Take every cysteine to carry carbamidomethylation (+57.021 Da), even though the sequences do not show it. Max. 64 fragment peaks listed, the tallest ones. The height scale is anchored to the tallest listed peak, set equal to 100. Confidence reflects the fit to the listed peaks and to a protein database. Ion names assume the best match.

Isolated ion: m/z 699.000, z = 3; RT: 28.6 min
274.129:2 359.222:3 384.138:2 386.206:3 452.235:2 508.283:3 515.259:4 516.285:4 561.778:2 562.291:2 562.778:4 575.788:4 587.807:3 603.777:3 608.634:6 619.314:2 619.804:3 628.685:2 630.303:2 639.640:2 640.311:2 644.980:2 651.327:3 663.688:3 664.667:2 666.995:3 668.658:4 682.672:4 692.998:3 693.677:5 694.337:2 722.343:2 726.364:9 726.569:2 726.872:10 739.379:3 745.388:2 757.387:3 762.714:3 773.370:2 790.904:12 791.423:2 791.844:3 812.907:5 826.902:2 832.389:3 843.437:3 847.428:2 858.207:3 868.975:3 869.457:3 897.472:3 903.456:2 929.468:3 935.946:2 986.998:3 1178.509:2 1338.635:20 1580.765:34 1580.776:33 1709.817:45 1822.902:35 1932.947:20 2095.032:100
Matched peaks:
561.78	y9++
1338.64	y11
726.36	y12++
1580.77	y13
1709.82	y14
1822.90	y15
386.21	b4
515.26	b5
757.39	b7
903.46	y15-NH3++
1932.95	y16-H2O
739.38	b7-H2O
693.00	p-H2O+++
726.87	y12++ iso1
Candidate: SGQIEELTDYHRPYGSSR (prob. 0.90)
Modified residues: none
Theoretical neutral mass: 2093.9766 Da
Cleavages seen: 6 of 17
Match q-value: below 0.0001
Observed mass: 2093.978 Da

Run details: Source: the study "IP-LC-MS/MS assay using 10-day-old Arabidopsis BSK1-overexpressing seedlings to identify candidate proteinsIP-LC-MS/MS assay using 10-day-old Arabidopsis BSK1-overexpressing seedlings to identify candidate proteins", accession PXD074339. Sample species: Arabidopsis thaliana. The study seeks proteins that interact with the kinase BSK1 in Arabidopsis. Sample conditions: material: seedlings; time: 10 days; extract: anti-GFP immunoprecipitation. The digest was prepared with trypsin. Mass spectrometer: timsTOF Pro. Fragmentation method: CID.